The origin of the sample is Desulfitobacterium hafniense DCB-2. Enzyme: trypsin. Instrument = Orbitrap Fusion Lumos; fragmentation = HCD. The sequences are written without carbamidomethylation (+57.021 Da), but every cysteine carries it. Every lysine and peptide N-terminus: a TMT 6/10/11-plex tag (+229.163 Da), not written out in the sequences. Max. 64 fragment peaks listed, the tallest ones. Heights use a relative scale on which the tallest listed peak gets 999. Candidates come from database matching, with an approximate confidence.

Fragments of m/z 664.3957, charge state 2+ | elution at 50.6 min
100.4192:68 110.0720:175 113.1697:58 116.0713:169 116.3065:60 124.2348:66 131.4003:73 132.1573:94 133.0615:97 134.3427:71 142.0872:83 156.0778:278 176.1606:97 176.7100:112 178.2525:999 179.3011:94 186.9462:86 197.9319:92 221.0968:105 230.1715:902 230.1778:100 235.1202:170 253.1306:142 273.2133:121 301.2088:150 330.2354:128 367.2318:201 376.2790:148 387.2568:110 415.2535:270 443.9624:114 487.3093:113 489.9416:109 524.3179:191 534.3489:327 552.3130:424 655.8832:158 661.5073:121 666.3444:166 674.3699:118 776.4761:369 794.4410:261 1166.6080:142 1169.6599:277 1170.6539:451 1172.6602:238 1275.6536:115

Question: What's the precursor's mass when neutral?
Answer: 1326.777 Da, calculated as (m/z − 1.00728) × 2.

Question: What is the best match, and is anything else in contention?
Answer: ANHLESAK
Probability: 0.95
Lower-ranked matches: -

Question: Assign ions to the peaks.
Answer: 376.2790 (y1), 534.3489 (y3), 776.4761 (y5), 301.2088 (b1), 415.2535 (b2), 552.3130 (b3), 794.4410 (b5), 273.2133 (a1), 387.2568 (a2), 524.3179 (a3), 655.8832 (precursor-NH3^2), 110.0720 (imm H), 230.1715 (intact tag)

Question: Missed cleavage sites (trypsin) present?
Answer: The peptide contains none.

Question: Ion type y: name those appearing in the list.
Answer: y1, y3 and y5.

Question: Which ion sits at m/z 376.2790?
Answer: mz=376.2790; ion=y1; description=the last residue (K), charge 1+

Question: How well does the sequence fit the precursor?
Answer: The error is +8.1 ppm relative to the theoretical m/z of 664.3903.